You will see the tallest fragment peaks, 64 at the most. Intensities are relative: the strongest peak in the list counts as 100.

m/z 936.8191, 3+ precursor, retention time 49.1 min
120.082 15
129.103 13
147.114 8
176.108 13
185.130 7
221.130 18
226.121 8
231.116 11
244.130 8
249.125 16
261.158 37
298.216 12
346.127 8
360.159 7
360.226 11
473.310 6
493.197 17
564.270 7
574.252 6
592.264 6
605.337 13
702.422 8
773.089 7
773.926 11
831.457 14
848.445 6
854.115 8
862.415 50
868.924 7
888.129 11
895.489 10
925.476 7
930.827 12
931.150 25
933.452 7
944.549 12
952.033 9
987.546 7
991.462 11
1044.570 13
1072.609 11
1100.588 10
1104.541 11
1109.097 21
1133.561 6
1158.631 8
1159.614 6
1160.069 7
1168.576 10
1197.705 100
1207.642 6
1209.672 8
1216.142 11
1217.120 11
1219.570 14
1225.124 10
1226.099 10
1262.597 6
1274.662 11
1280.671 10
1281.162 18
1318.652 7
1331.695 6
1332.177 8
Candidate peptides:
- FTEDVENAIKDHSLHQIETQLVNK - 99%
Mods: none; Elemental formula: C122H194N34O42; Theoretical neutral mass: 2807.4090 Da; Share of listed intensity explained: 59%; Backbone bonds with an ion: 19 of 23; From protein: Cytoplasmic dynein 2 heavy chain 1 (DYNC2H1, Q8NCM8); Location: 1547-1570; Taxon: Homo sapiens; Measured neutral mass: 2807.435 Da
Peak annotations:
120.082  immonium F
129.103  y1-18
147.114  y1
185.130  internal-AI
221.130  a2
231.116  b2-18
244.130  y2-17
249.125  b2
261.158  y2
346.127  internal-TED
360.159  b3-18
360.226  y3
473.310  y4
493.197  b4
564.270  a5
574.252  b5-18
592.264  b5
605.337  y10^2+
702.422  y6
773.926  y13^2+
831.457  y7
854.115  y22^3+
868.924  b15^2+
895.489  y15^2+
931.150  prec-17^3+
944.549  y8
952.033  y16^2+
987.546  y17^2+
1044.570  y18^2+
1072.609  y9
1100.588  y19-17^2+
1104.541  b19^2+
1109.097  y19^2+
1158.631  y20^2+
1160.069  b20-17^2+
1168.576  b20^2+
1207.642  y21-17^2+
1209.672  y10
1216.142  y21^2+
1225.124  b21^2+
1262.597  b11
1274.662  b22^2+
1280.671  y22^2+

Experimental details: The sample is from Homo sapiens. The digestion used trypsin. Dissociation method: HCD.